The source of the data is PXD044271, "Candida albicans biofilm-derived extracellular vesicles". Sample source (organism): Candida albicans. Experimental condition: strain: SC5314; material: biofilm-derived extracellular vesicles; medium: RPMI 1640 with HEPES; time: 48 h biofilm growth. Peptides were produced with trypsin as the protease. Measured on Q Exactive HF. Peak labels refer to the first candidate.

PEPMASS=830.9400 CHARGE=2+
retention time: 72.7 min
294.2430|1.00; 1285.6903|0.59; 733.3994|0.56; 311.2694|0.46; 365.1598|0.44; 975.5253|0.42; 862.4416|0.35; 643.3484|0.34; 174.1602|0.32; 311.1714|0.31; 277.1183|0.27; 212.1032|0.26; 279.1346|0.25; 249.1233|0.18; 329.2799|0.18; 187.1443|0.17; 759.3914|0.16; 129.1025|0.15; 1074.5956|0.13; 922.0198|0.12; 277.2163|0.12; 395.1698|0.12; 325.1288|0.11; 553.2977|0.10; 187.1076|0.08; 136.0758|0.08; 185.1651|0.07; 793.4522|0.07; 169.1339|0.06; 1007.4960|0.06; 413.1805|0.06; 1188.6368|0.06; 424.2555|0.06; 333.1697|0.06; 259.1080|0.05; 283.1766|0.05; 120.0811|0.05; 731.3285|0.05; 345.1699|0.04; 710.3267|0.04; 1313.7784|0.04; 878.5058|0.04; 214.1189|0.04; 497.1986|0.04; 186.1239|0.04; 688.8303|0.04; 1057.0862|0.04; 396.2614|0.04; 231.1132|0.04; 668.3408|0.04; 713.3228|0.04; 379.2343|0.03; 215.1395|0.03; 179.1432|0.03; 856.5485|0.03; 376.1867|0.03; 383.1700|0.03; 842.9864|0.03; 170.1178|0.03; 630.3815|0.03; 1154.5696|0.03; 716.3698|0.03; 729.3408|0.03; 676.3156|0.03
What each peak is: F immonium 120.0811, a2 249.1233, b2-H2O 259.1080, b2 277.1183, int VPN 311.1714, b3 376.1867, int PNVI 424.2555, int PNVIE 553.2977, y12^2+ 643.3484, b6-H2O 668.3408, y7-NH3 716.3698, y7 733.3994, y8 862.4416, y9 975.5253, y10 1074.5956, y11 1188.6368, y12 1285.6903
Candidate sequences:
1) EFVPNVIEPSFGIGR - 99%
Mods: none; Chemical formula: C77H117N19O22; Theoretical neutral mass: 1659.8621 Da; Matched intensity: 40%; Bond coverage: 7 of 14; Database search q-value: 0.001; Protein: glycine--tRNA ligase (GRS1, Q5A2A5); Protein positions: 492-506; Protein's organism: Candida albicans; Measured neutral mass: 1659.865 Da